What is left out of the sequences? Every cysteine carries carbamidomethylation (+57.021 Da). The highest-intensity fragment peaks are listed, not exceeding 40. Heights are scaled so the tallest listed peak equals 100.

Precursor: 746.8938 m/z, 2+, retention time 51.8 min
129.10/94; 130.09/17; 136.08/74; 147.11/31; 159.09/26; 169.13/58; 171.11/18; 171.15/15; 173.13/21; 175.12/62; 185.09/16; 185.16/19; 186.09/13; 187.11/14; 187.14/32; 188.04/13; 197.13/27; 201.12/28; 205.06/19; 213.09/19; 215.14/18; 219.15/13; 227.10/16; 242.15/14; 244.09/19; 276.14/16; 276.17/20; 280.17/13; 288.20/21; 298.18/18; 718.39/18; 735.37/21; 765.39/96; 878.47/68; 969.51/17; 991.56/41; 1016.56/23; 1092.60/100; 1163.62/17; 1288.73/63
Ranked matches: {"GM[+15.9949]PVTLIGESVFAR": "firm, 99%"}
Molecular formula: C66H109N17O20S
Calculated monoisotopic mass: 1491.7756 Da
Precursor mass error: -1.7 ppm
Share of listed intensity explained: 40%
Bonds covered: 7 of 13
Cleavage: one end was not made by the enzyme
Fragment matches:
| m/z | ion |
|---|---|
| 1092.60 | y10 |
| 765.39 | y7 |
| 878.47 | y8 |
| 1288.73 | y12 |
| 175.12 | y1 |
| 991.56 | y9 |
| 205.06 | b2 |
| 298.18 | PVT internal |
| 718.39 | y13^2 |
| 280.17 | PVT-H2O internal |

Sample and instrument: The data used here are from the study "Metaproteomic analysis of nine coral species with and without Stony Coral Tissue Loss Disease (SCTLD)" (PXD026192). The protease used was trypsin. Which instrument? Orbitrap Fusion Lumos.